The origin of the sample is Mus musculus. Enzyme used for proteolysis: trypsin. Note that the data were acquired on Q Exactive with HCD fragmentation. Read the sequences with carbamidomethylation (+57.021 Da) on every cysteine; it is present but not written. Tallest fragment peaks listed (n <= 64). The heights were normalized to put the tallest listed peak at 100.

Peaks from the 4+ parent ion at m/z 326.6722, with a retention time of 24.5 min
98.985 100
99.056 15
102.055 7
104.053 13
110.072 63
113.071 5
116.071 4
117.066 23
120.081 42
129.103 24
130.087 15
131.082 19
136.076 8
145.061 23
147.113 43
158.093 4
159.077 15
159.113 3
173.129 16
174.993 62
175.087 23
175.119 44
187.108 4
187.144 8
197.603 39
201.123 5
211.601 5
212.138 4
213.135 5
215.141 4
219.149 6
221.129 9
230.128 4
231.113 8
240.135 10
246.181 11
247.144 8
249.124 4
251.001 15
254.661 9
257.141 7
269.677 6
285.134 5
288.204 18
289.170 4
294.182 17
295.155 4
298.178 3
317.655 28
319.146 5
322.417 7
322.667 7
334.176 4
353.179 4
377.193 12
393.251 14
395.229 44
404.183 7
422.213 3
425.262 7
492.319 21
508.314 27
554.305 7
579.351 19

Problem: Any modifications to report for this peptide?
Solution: The answer is no.

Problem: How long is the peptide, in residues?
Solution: Residue count: 10.

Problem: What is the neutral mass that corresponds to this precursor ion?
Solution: Take the m/z, subtract 1.00728, multiply what remains by 4, and you get 1302.660 Da.

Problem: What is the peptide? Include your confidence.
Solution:
- HFHNTLEHLR: 0.99

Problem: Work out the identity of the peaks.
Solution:
y1+: 175.119
y2+: 288.204
y3+: 425.262
y3++: 213.135
y4+: 554.305
b2+: 285.134
b3++: 211.601
b5++: 319.146
b9+++: 377.193
y1-NH3+: 158.093
b3-H2O+: 404.183
a2+: 257.141
precursor-NH3++++: 322.417
immonium E: 102.055
immonium H: 110.072
immonium F: 120.081
precursor-NH3++++ isotope: 322.667

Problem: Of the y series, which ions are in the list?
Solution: y1, y2, y3 and y4.

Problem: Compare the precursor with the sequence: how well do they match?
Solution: Referenced to the computed m/z of 326.6718, the error is +1.2 ppm.